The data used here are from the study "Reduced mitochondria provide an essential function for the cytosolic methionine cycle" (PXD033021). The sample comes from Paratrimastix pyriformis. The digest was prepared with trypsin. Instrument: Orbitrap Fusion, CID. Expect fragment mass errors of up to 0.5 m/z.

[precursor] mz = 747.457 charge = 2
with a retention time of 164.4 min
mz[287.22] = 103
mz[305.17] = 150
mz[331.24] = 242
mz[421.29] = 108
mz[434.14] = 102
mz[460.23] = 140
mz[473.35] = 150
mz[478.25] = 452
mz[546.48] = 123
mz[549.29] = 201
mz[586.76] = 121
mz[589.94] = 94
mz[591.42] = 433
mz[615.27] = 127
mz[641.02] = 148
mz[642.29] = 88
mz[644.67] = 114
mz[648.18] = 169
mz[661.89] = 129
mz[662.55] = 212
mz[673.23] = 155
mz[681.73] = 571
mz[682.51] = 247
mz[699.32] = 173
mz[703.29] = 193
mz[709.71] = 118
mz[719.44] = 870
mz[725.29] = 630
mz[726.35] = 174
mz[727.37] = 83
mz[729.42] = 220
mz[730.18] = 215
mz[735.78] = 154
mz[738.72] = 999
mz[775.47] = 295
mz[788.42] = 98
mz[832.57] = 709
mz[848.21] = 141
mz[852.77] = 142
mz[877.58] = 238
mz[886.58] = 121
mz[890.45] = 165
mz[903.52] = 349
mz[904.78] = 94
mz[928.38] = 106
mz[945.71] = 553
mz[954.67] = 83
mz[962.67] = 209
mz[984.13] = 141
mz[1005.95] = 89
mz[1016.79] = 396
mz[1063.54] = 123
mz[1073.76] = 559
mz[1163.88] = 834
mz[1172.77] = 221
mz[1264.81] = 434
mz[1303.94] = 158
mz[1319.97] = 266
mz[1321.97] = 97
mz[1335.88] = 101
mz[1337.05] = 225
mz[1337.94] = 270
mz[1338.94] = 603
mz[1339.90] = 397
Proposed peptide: (tmt)-TFLQILQVFR (near certain)
Modifications: a TMT 6/10/11-plex tag on the N-terminus; Elemental formula: C69[13C]4H117N16[15N]O16; Monoisotopic mass: 1492.8969 Da; Intensity explained: 49%; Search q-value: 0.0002; Protein match: Transcriptional repressor protein-related (PAPYR_7860, A0ABQ8UC19); Residues: 124-133; Neutral mass: 1492.899 Da; Order not fixed by the main ion series: none
What each peak is: {"y2-NH3": 305.17, "b1": 331.24, "y3": 421.29, "b2-H2O": 460.23, "b2": 478.25, "y4": 549.29, "b3": 591.42, "y5": 662.55, "b4": 719.44, "precursor-H2O++": 738.72, "y6": 775.47, "b5": 832.57, "y7-NH3": 886.58, "y7": 903.52, "b6": 945.71, "y8": 1016.79, "b7": 1073.76, "y9": 1163.88, "b8": 1172.77, "b9": 1319.97}